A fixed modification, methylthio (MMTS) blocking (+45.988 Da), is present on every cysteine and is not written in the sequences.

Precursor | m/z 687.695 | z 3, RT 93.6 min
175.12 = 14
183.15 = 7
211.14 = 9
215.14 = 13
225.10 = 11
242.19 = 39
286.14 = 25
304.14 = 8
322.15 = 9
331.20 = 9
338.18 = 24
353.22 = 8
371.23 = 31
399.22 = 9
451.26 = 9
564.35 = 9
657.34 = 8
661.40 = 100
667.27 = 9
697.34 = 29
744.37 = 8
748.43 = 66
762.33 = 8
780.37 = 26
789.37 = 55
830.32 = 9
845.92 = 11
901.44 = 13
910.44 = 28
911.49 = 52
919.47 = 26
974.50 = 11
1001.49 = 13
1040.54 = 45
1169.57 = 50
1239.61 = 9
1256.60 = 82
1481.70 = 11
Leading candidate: LKELPSHSEEYSPLLYR - 0.99
Formula: C94H145N23O29
Explained intensity: 85%
Cleavages seen: 15 of 16
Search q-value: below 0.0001
Precursor neutral mass: 2060.063 Da
Fragment ions: y1 175.12 | internal LP-CO 183.15 | internal LP 211.14 | internal SH 225.10 | b2 242.19 | internal PSH-H2O 304.14 | internal PSH 322.15 | y5 2+ 331.20 | y2 338.18 | b3-H2O 353.22 | b3 371.23 | y3 451.26 | y4 564.35 | y5 661.40 | internal PSHSEE 667.27 | y11 2+ 697.34 | y6 748.43 | y13-H2O 2+ 780.37 | y13 2+ 789.37 | y14 2+ 845.92 | y15-H2O 2+ 901.44 | y15 2+ 910.44 | y7 911.49 | y16 2+ 974.50 | y8 1040.54 | y9 1169.57 | y10 1256.60

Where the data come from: Source organism: Saccharomyces cerevisiae. Sample details: material: whole cell lysate, affinity pulldown eluate; medium: YPD; time: mid-exponential phase. Peptides were produced with trypsin as the protease. MS instrument: Q Exactive.